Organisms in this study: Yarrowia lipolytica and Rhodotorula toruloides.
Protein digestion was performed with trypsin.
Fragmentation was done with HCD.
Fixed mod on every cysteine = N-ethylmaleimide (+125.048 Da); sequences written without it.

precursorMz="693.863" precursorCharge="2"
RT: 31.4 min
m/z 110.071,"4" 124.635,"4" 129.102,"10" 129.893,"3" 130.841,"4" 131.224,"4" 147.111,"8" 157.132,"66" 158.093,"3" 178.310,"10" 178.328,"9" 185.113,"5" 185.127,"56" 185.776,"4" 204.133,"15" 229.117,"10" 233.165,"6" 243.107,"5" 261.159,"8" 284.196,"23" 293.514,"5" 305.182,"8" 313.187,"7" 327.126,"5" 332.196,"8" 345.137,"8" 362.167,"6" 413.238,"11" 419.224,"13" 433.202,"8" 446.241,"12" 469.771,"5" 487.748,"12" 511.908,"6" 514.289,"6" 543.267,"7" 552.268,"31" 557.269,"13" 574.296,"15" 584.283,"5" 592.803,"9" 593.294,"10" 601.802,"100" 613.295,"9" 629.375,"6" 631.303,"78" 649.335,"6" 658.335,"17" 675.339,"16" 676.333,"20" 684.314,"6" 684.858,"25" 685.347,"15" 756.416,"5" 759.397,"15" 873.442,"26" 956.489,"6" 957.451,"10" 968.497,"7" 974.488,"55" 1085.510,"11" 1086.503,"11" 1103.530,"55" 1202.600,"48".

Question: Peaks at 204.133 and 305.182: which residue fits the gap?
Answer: The peaks are 101.049 apart, matching threonine (T) with residue mass 101.048.

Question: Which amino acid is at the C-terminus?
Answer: Lysine, K.

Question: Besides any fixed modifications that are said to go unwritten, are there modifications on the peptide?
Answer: No, nothing to report.

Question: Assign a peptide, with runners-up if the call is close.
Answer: AIVETNKPDNTGK, 99%

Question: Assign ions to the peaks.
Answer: 129.102 y1-H2O, 147.111 y1, 157.132 a2, 185.127 b2, 204.133 y2, 229.117 int(VE), 284.196 b3, 305.182 y3, 345.137 int(ETN), 413.238 b4, 419.224 y4, 487.748 y9²⁺, 514.289 b5, 543.267 y10-H2O²⁺, 552.268 y10²⁺, 592.803 y11-H2O²⁺, 593.294 y11-NH3²⁺, 601.802 y11²⁺, 613.295 y6-H2O, 631.303 y6, 649.335 y12-H2O²⁺, 658.335 y12²⁺, 684.858 precursor-H2O²⁺, 685.347 precursor-NH3²⁺, 756.416 b7, 759.397 y7, 873.442 y8, 956.489 y9-H2O, 957.451 y9-NH3, 968.497 b9, 974.488 y9, 1085.510 y10-H2O, 1086.503 y10-NH3, 1103.530 y10, 1202.600 y11

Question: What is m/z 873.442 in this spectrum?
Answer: That peak, m/z 873.442, is y8: the last 8 residues (NKPDNTGK), charge 1+.

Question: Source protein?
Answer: Acetyl-CoA hydrolase (AAT19DRAFT_13797, A0A2T0A9S8, Rhodotorula toruloides), residues 240 to 252; it is shared, with other genes numbering 3.

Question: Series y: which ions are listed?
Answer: y1, y2, y3, y4, y6, y7, y8, y9, y10, y11 and y12.

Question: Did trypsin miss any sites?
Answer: No, none.